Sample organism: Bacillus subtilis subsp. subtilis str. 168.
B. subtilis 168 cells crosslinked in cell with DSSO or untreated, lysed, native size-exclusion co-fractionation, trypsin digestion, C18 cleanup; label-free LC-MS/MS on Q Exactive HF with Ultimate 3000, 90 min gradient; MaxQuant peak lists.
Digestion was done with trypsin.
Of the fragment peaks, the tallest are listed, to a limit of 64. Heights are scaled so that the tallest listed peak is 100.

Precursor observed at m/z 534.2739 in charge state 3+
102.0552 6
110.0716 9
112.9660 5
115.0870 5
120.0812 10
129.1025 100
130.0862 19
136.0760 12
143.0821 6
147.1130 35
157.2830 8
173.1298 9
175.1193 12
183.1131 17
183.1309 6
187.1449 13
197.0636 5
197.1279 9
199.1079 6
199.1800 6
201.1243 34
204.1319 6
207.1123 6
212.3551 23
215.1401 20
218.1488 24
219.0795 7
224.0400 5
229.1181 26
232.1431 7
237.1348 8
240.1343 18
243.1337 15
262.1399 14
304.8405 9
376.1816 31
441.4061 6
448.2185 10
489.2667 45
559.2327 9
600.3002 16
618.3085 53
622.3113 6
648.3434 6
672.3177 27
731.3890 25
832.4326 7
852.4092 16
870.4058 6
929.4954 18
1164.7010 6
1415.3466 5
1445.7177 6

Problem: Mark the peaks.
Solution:
147.1130,y(1) +K
262.1399,y(2) +D
376.1816,y(3) +N
489.2667,y(4) +L
618.3085,y(5) +E
731.3890,y(6) +L
832.4326,y(7) +T
929.4954,y(8) +P
229.1181,b(2) +LD
672.3177,b(6)
129.1025,y(1)-H2O
130.0862,y(1)-NH3
600.3002,y(5)-H2O
852.4092,b(8)-H2O
201.1243,a(2)
187.1449,int TL-CO
197.1279,int TL-H2O
199.1079,int PT
215.1401,int TL
243.1337,int LE
102.0552,imm(E)

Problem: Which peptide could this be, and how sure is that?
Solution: {"LDEKGEPTLELNDK": "high"}

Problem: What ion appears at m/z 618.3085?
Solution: m/z 618.3085 is labelled y(5), which refers to the last 5 residues (ELNDK), charge 1+.

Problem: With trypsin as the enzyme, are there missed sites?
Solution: The chain stayed uncut after K4, which makes 1.

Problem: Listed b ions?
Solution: b2 and b6.